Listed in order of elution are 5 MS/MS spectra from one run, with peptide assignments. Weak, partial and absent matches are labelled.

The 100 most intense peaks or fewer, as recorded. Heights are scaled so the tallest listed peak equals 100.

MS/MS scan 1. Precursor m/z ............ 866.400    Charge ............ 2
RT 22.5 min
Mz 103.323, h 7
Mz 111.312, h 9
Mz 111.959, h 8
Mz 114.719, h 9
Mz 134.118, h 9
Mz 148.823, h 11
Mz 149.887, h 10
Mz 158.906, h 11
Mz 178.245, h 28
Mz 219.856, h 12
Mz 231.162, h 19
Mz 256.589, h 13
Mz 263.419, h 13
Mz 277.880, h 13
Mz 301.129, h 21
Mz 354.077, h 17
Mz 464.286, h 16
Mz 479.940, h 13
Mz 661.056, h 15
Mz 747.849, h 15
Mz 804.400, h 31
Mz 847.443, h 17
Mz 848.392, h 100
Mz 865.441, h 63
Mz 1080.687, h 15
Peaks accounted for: none
First choice: not identified

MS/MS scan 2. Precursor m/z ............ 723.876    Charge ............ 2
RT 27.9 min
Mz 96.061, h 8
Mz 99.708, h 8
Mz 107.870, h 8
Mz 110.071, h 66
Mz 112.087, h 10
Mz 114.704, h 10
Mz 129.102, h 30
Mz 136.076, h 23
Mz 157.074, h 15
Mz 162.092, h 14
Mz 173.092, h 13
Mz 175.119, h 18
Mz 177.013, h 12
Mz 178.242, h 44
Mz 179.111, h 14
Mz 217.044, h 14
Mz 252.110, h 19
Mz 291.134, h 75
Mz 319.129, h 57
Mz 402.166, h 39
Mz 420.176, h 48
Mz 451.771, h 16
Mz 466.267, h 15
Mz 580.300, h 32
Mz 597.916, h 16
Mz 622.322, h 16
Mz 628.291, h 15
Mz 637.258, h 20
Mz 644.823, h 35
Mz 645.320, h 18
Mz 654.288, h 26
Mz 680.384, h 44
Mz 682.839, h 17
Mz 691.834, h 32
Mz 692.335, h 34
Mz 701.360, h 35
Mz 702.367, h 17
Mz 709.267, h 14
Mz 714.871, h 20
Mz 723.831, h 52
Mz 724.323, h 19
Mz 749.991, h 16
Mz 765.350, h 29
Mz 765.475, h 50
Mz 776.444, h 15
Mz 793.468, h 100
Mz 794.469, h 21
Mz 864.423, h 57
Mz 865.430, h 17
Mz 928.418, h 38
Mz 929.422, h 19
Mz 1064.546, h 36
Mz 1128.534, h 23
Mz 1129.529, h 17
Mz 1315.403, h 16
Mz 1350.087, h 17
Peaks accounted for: none
First choice: unassigned

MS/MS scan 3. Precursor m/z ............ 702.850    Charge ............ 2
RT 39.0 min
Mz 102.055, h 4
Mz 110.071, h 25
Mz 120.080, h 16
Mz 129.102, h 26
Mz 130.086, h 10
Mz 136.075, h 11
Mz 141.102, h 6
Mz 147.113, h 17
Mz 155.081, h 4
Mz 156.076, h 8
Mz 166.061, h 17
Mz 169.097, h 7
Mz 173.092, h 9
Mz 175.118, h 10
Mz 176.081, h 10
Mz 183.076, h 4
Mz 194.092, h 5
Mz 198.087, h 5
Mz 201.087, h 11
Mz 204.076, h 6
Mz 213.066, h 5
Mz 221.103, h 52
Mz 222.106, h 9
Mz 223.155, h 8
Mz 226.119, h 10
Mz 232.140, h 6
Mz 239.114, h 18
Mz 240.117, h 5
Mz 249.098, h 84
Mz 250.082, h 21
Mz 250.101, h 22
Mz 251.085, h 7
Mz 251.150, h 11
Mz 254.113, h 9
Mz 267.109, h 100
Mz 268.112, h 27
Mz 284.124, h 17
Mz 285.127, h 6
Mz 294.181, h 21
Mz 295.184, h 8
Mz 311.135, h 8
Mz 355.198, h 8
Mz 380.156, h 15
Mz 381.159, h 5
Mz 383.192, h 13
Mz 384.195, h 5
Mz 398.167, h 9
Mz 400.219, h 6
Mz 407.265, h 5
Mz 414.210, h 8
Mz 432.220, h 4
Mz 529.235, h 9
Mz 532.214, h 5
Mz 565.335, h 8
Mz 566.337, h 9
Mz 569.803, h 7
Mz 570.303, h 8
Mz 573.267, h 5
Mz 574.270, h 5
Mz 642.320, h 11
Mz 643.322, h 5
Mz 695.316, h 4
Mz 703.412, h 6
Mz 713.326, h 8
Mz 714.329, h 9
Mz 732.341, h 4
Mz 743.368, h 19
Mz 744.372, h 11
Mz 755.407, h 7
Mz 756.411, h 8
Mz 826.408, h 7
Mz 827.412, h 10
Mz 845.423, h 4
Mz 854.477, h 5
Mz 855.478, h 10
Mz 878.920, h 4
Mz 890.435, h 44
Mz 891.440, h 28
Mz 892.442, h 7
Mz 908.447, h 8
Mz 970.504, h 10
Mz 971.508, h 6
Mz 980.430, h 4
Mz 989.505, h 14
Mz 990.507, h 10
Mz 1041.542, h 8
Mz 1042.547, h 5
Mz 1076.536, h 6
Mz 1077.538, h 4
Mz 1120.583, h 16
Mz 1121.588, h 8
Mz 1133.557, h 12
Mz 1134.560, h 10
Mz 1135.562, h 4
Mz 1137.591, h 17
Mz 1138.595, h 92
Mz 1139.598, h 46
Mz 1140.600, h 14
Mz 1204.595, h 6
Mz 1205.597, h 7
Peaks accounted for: none
First choice: none found

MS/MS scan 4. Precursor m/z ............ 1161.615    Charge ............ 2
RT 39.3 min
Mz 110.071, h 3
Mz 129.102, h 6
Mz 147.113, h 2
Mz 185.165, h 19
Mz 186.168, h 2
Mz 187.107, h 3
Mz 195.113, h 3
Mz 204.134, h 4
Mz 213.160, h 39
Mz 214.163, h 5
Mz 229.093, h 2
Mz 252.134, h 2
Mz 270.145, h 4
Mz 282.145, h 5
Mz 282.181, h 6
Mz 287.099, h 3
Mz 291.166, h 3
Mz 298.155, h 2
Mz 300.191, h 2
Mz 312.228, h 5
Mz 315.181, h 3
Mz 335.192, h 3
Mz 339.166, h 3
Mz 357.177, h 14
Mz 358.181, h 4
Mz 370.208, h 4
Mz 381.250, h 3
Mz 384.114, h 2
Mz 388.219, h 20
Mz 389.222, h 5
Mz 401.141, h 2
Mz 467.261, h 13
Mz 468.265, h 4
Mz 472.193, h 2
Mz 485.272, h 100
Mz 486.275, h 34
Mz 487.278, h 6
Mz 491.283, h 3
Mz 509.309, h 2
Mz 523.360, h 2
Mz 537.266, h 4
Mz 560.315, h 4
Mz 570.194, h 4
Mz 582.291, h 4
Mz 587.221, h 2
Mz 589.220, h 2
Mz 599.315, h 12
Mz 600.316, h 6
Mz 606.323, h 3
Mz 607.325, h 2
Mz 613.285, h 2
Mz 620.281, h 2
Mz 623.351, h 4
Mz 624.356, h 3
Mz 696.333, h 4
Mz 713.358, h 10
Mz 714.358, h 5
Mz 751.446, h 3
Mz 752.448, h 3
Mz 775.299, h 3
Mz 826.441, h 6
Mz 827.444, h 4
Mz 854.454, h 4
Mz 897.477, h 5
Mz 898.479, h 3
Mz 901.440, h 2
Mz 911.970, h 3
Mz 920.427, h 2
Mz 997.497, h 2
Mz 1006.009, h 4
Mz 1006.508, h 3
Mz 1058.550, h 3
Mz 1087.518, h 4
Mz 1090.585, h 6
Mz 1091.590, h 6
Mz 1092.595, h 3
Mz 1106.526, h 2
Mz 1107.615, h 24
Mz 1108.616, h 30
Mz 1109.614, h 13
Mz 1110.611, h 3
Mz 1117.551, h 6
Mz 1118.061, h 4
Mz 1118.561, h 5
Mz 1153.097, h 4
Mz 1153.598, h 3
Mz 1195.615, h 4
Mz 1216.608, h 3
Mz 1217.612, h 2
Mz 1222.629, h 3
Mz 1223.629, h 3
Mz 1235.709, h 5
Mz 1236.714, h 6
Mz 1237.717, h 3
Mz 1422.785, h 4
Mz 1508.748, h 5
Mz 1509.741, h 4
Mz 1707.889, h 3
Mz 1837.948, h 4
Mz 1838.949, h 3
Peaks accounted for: none
First choice: none found
Seems to contain ions of: VLVSTDGNNWKPLAINNPPSGK (2+), giving y1 147.113, y2 204.134, b2 213.160, y3 291.166, b3 312.228, y4 388.219, y5 485.272, y6 599.315, y7 713.358, y8 826.441, y9 897.477, y11 1107.615, y12 1235.709

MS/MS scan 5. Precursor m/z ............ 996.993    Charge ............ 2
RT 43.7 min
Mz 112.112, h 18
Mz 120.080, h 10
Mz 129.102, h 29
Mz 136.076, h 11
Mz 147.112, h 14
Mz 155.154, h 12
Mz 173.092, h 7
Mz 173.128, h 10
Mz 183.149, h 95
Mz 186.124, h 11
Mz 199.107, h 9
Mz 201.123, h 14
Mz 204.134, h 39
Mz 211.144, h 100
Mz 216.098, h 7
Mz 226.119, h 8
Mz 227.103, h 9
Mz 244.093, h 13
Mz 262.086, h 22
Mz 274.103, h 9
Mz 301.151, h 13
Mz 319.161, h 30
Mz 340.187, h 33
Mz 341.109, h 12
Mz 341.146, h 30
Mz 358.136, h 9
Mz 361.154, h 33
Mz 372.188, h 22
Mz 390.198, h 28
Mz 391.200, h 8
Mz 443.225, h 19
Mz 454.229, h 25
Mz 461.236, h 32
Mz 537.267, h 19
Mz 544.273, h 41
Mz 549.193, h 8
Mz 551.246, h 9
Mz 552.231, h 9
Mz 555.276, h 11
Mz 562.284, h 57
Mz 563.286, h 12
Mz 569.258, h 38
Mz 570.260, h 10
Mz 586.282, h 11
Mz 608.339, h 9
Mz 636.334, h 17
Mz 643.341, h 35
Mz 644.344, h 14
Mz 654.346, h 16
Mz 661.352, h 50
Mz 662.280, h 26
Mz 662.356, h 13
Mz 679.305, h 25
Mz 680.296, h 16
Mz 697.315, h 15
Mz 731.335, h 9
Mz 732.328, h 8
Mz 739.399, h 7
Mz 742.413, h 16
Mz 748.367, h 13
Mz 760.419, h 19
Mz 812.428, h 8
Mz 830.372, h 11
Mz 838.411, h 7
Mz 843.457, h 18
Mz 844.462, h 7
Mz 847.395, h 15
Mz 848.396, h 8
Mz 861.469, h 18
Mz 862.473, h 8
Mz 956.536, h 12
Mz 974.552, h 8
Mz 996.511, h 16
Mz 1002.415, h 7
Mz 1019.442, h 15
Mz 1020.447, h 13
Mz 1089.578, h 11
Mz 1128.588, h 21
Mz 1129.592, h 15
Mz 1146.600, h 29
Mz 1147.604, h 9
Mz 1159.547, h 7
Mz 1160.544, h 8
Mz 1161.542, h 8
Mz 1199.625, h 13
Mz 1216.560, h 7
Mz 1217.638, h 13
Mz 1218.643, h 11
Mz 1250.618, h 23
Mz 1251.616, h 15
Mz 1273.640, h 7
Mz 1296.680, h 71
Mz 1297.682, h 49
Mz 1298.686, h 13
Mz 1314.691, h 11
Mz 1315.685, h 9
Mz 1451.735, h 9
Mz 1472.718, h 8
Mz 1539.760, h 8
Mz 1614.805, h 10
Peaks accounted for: none
First choice: no confident match

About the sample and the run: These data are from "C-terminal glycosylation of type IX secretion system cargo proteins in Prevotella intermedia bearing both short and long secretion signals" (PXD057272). Sample organism: Prevotella intermedia ATCC 25611 = DSM 20706. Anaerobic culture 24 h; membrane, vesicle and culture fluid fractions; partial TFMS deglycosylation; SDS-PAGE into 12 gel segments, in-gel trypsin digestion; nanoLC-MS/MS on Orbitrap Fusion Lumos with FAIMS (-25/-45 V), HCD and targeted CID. Sample details: strain: ATCC 25611; medium: brain-heart infusion and tryptic soy broth with hemin, vitamin K and cysteine; time: 24 h growth. Cleavage enzyme: trypsin. MS/MS acquired on Orbitrap Fusion Lumos.